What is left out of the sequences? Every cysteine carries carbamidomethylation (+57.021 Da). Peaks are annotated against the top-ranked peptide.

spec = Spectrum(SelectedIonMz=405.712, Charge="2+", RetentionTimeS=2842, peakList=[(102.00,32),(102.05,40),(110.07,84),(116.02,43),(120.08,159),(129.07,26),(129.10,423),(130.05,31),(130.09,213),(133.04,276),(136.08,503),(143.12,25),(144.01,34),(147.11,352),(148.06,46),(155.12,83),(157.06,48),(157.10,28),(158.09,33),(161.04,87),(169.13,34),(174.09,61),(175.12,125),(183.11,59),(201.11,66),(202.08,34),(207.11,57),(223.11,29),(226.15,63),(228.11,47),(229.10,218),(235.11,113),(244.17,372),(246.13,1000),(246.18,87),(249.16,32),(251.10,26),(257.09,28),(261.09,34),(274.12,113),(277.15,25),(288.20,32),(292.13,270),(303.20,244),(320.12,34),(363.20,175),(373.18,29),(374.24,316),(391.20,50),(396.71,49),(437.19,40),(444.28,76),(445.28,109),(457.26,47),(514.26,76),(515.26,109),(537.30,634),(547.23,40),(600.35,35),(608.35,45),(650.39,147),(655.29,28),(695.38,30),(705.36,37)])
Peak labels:
| m/z | ion |
|---|---|
| 147.11 | y1 |
| 246.18 | y2 |
| 303.20 | y3 |
| 374.24 | y4 |
| 537.30 | y5 |
| 650.39 | y6 |
| 274.12 | b2 |
| 437.19 | b3 |
| 129.10 | y1-H2O |
| 130.09 | y1-NH3 |
| 133.04 | a1 |
| 246.13 | a2 |
| 396.71 | precursor-H2O²⁺ |
| 129.07 | int. AG |
| 157.10 | int. GV |
| 207.11 | int. YA-CO |
| 235.11 | int. YA |
| 249.16 | int. LY-CO |
| 277.15 | int. LY |
| 292.13 | int. YAG |
| 391.20 | int. YAGV |
| 136.08 | immonium Y |
Best match: CLYAGVK, 90%; or CIYAGVK, 5%
Matched intensity: 64% | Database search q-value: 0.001 | Order not fixed by the main ion series: none

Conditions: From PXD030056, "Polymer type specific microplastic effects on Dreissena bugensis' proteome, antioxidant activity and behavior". The sample comes from Dreissena rostriformis bugensis. Sample details: material: digestive gland. The digest was prepared with trypsin. Note that the instrument was Q Exactive HF-X.